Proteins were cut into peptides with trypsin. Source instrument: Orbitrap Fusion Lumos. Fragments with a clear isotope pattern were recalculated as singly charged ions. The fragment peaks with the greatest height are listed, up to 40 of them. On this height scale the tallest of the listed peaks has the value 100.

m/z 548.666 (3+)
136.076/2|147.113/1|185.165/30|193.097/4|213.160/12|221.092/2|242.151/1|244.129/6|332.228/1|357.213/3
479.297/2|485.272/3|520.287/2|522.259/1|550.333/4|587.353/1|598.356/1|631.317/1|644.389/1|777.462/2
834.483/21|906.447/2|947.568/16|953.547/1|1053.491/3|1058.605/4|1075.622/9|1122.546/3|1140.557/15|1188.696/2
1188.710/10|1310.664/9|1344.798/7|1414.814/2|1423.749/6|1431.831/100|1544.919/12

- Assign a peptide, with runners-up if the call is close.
  * VISGVLQLGNIAFK(cam)K	90%

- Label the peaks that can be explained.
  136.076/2 unassigned|147.113/1 y1|185.165/30 a2|193.097/4 unassigned|213.160/12 b2|221.092/2 unassigned|242.151/1 internal LQ|244.129/6 internal SGV|332.228/1 y2|357.213/3 b4
479.297/2 y3|485.272/3 unassigned|520.287/2 unassigned|522.259/1 unassigned|550.333/4 y4|587.353/1 unassigned|598.356/1 unassigned|631.317/1 unassigned|644.389/1 y11 2+|777.462/2 y6
834.483/21 y7|906.447/2 unassigned|947.568/16 y8|953.547/1 unassigned|1053.491/3 unassigned|1058.605/4 y9-NH3|1075.622/9 y9|1122.546/3 unassigned|1140.557/15 unassigned|1188.696/2 unassigned
1188.710/10 y10|1310.664/9 unassigned|1344.798/7 y12|1414.814/2 y13-NH3|1423.749/6 unassigned|1431.831/100 y13|1544.919/12 y14

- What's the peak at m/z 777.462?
  The peak at m/z 777.462 comes from y6, that is, the last 6 residues (NIAFKK), charge 1+.

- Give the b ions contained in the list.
  b2 and b4.